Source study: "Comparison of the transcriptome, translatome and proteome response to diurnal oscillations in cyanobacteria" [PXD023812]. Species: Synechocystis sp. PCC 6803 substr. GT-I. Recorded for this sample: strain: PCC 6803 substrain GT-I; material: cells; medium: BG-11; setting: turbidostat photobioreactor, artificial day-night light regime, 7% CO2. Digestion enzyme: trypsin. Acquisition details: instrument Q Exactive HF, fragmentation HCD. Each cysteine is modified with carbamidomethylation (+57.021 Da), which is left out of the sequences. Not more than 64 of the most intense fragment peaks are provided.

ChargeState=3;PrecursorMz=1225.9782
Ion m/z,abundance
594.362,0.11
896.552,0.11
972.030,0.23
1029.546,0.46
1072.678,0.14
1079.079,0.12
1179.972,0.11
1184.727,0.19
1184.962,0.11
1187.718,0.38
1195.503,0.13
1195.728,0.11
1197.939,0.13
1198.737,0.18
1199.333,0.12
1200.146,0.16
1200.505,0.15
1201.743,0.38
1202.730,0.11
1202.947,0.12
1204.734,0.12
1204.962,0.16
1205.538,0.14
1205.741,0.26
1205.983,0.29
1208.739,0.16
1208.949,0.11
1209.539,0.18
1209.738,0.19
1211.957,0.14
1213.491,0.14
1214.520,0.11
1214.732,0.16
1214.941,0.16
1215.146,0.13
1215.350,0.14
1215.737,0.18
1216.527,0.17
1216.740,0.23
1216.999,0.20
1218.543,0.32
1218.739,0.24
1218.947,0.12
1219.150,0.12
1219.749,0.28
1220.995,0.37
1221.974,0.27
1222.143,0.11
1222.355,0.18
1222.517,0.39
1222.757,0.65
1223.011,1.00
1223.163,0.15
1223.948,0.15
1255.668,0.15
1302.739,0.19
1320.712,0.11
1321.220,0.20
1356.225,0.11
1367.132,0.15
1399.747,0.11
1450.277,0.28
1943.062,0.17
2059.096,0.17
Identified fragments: 1072.678 [y9], 1187.718 [y10], 594.362 [y10^2], 1302.739 [y11], 1943.062 [y18], 972.030 [y18^2], 1029.546 [y19^2], 1079.079 [y20^2], 1200.146 [y22^2], 1320.712 [y24^2], 1356.225 [y25^2], 1399.747 [y26^2], 1450.277 [y27^2], 1255.668 [y23-NH3^2], 1321.220 [y24^2 M+1]
Shortlist:
* VTNFDSITSALQELVN[+0.9840]GNADAVIN[+0.9840]DRPVLLYAIK: fairly confident, 90%
Mods: deamidation on N16 and deamidation on N24
Elemental formula: C163H263N41O55
Matched intensity: 23%
Cleavages seen: 11 of 33
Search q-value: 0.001
Species: Synechocystis sp.
Precursor neutral mass: 3674.913 Da